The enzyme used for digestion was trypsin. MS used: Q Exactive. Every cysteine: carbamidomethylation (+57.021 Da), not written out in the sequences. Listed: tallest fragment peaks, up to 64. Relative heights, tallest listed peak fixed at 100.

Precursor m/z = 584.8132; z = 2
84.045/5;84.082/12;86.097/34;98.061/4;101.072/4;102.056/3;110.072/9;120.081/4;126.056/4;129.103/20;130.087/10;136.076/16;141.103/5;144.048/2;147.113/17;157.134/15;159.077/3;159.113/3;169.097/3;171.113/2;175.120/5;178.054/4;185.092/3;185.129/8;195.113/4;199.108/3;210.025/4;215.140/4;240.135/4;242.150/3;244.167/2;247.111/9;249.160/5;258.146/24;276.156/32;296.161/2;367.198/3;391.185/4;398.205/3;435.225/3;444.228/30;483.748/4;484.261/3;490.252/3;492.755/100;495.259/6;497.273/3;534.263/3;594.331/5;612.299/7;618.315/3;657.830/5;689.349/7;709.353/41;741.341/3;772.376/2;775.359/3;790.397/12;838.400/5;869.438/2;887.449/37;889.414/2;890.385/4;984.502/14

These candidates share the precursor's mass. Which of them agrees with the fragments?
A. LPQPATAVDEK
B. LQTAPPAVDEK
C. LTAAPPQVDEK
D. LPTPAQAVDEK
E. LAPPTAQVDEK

LAPPTAQVDEK (E).

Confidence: confident, 99%
Fragment annotation: immonium E-H2O = 84.045, immonium K-NH3 = 84.082, immonium L/I = 86.097, immonium Q = 101.072, immonium E = 102.056, y1-H2O = 129.103, y1-NH3 = 130.087, internal AP-CO = 141.103, y1 = 147.113, a2 = 157.134, internal AP = 169.097, internal PT-CO = 171.113, b2 = 185.129, internal PP = 195.113, internal PT = 199.108, y2-H2O = 258.146, y2 = 276.156, internal PPT = 296.161, internal APPT = 367.198, y3 = 391.185, internal PTAQ = 398.205, y8-H2O++ = 435.225, y8++ = 444.228, y9-H2O++ = 483.748, y4 = 490.252, y9++ = 492.755, internal PPTAQ = 495.259, internal PTAQV = 497.273, internal PPTAQV = 594.331, internal PTAQVD = 612.299, y5 = 618.315, y6 = 689.349, y7 = 790.397, y8-H2O = 869.438, y8 = 887.449, y9 = 984.502